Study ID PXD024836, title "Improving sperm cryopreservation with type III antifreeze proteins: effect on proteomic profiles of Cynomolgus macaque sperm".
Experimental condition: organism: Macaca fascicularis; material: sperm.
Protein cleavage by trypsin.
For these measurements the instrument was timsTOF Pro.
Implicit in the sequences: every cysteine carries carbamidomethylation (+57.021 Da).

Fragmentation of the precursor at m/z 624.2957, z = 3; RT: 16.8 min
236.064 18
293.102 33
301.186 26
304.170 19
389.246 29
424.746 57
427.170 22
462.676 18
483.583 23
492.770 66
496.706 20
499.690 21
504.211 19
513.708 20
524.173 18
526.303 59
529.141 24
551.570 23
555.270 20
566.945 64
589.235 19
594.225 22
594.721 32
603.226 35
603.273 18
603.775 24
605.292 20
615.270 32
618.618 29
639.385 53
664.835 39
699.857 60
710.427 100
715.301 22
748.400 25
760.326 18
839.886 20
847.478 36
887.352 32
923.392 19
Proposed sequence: GDHYALDDHHALHLTR (0.90)
Elemental formula: C81H119N27O25; Theoretical neutral mass: 1869.8870 Da; Explained intensity: 43%; Cleavages seen: 9 of 15; Neutral mass: 1869.865 Da
Marked peaks:
y3: 389.246
y8(2+): 492.770
y4: 526.303
y14(3+): 566.945
y15(3+): 605.292
precursor-NH3(3+): 618.618
y5: 639.385
y12(2+): 699.857
y6: 710.427
b15-H2O(2+): 839.886
y7: 847.478